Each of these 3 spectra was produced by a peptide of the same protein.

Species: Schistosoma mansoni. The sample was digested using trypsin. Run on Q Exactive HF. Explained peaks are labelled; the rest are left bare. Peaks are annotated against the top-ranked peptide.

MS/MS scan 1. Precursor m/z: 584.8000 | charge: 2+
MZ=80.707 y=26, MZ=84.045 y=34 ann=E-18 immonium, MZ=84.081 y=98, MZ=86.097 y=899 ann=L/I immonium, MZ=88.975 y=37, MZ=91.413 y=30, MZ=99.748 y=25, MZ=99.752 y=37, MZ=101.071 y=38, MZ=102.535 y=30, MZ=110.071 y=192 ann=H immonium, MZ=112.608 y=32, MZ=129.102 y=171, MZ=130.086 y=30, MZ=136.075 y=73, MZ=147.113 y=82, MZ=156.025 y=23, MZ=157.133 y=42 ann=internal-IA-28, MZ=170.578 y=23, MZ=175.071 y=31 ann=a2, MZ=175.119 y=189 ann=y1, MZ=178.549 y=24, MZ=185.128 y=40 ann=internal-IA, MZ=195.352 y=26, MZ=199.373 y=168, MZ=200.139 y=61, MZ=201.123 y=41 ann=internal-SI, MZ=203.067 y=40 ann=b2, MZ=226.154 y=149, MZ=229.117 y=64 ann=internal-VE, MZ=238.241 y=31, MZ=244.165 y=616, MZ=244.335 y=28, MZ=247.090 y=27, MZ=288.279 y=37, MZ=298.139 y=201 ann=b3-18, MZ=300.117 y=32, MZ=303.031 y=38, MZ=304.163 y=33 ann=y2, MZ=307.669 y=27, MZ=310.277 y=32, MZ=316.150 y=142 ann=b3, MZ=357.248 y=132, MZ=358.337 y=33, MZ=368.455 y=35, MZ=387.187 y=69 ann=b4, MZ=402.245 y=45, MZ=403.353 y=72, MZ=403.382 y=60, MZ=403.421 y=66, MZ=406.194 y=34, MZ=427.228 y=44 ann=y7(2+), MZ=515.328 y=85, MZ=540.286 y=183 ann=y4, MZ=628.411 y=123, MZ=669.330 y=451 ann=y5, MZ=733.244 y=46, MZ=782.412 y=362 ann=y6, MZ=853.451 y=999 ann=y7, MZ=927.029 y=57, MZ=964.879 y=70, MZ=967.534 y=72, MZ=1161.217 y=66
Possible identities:
* DSIAIEHVER (prob. 99%)

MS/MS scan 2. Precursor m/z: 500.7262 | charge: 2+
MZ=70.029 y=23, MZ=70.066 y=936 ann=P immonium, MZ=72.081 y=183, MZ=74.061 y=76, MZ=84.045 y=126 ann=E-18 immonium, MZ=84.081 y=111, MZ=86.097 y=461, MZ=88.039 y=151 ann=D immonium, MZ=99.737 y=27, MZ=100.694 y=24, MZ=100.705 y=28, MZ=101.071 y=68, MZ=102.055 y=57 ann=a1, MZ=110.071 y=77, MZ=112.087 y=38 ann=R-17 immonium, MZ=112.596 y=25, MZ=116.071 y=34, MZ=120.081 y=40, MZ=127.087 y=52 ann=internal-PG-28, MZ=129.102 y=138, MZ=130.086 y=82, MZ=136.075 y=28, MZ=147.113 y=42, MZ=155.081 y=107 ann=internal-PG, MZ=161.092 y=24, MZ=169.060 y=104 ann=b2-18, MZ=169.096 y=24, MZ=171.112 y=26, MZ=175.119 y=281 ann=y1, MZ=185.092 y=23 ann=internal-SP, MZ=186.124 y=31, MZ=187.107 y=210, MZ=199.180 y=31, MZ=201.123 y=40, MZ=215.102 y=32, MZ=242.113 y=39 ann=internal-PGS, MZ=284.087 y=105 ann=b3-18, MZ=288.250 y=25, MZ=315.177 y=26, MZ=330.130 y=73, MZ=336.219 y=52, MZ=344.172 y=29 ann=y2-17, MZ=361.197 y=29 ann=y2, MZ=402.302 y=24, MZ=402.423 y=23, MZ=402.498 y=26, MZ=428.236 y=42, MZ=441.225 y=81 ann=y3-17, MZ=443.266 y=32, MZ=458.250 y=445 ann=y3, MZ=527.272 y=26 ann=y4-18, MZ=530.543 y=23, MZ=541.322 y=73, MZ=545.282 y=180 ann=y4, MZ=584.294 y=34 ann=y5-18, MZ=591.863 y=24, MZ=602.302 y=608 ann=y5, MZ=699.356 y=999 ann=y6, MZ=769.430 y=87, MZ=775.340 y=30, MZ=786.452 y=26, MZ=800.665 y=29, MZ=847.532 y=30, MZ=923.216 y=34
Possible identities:
* EGDPGSPWR (prob. 99%)

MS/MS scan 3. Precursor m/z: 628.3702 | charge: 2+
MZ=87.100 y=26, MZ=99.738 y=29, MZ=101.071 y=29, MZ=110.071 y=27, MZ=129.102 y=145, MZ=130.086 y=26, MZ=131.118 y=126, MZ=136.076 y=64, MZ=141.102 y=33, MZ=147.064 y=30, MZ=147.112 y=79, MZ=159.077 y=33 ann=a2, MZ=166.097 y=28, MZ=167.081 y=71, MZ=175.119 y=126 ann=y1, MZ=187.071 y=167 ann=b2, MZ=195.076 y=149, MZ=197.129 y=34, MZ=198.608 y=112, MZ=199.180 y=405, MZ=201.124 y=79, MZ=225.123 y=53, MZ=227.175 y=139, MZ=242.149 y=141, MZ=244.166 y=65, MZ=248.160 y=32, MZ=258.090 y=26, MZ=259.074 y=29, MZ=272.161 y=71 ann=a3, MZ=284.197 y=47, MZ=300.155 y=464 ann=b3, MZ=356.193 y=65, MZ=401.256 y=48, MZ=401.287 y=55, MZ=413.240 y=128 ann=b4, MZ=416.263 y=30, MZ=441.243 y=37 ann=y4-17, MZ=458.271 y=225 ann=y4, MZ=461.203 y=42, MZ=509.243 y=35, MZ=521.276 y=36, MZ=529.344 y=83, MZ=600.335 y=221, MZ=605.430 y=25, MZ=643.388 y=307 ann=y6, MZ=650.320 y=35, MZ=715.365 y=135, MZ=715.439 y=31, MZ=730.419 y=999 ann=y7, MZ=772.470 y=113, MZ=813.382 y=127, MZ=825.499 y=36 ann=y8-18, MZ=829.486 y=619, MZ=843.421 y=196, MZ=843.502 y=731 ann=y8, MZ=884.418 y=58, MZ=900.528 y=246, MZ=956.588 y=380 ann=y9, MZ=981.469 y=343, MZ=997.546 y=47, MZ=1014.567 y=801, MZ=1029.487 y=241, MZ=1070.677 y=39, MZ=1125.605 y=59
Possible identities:
* GEILLSGKPVSR (prob. 99%)
Probable co-eluting peptide: IQNAGGSVIIQR/2 at m/z 628.36, with b2 242.149, b3 356.193, y3 416.263, y4 529.344, y7 772.470, y8 829.486, y9 900.528, y10 1014.567

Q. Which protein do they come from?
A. long-chain-fatty-acid--CoA ligase (A0A3Q0KJU6).

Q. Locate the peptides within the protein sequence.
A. EGDPGSPWR (28-36), GEILLSGKPVSR (548-559), DSIAIEHVER (681-690).

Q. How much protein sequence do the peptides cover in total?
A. 31 of 768 residues covered (4%).